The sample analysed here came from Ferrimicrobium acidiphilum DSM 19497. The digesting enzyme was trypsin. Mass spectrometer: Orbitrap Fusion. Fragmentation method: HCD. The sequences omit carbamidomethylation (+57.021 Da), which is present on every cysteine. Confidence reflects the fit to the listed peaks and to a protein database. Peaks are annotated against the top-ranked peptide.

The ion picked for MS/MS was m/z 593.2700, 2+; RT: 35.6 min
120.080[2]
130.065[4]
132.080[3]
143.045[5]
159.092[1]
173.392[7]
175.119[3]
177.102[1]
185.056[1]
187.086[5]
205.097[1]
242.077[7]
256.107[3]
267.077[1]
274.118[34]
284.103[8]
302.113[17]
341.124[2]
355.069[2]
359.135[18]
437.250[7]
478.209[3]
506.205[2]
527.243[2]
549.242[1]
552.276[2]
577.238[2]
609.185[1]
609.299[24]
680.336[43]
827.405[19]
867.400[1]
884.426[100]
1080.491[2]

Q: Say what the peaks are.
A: y1+ +R (175.119); y3+ +YV (437.250); y4+ +D (552.276); y5+ +G (609.299); y6+ +A (680.336); y7+ +F (827.405); y8+ +G (884.426); b2+ +DW (302.113); b3+ +G (359.135); b4+ +F (506.205); b5+ +A (577.238); y8-NH3+ (867.400); y9-NH3++ (527.243); b2-H2O+ (284.103); b3-H2O+ (341.124); a2+ (274.118); a4+ (478.209); a5+ (549.242); int GF-CO (177.102); int GF (205.097); imm F (120.080); imm W (159.092)

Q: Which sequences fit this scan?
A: DWGFAGDYVR (confident)